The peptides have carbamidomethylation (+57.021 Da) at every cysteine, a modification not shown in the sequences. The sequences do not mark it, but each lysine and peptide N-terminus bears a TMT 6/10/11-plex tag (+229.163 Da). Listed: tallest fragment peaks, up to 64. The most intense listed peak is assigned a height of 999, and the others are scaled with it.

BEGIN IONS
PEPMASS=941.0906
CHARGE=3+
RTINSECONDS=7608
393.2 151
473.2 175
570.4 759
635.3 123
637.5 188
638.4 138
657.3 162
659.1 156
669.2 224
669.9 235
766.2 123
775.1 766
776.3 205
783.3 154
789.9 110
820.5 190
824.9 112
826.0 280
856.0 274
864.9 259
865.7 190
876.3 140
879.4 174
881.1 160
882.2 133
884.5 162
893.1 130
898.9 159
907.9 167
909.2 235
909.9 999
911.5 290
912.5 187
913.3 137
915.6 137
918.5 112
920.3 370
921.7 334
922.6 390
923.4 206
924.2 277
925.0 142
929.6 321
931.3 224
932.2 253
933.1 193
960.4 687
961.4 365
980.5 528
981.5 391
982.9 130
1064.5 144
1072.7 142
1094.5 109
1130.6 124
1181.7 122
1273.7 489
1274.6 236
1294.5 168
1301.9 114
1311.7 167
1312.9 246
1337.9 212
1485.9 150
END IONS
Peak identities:
| m/z | ion |
|---|---|
| 393.2 | y3 or b1 |
| 635.3 | y5 |
| 775.1 | y13^2 |
| 856.0 | b12-H2O^2 |
| 864.9 | b12^2 |
| 921.7 | b13^2 |
| 922.6 | y16-H2O^2 |
| 960.4 | b5 |
| 961.4 | b5+i |
| 980.5 | y8 |
| 981.5 | y8+i |
| 1273.7 | b8 |
| 1274.6 | b8+i |
| 1337.9 | y11 |
Sequence: YDCEYPDTPNPFISEEELAM[Oxidation]R
Assignment confidence: 0.90
Calculated mass: 2820.2462 Da
Explained intensity: 34%
Backbone bonds with an ion: 6 of 20
Source protein: Man1/Src1-like C-terminal domain-containing protein (PAPYR_8339, A0ABQ8UGJ0)
Location: 549-569
Organism: Paratrimastix pyriformis
Order taken from the database: Y1-Y5, P6-T8, P9-N10, P11-F12, S14-E16, E17-R21

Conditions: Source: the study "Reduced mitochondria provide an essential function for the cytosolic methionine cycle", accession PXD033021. organism=Paratrimastix pyriformis. The sample: material: cells; tmt channels: differential centrifugation subcellular fractions (LOPIT). The digest was prepared with trypsin. Precursors were fragmented using CID; instrument: Orbitrap Fusion. Fragment tolerance: 0.5 m/z.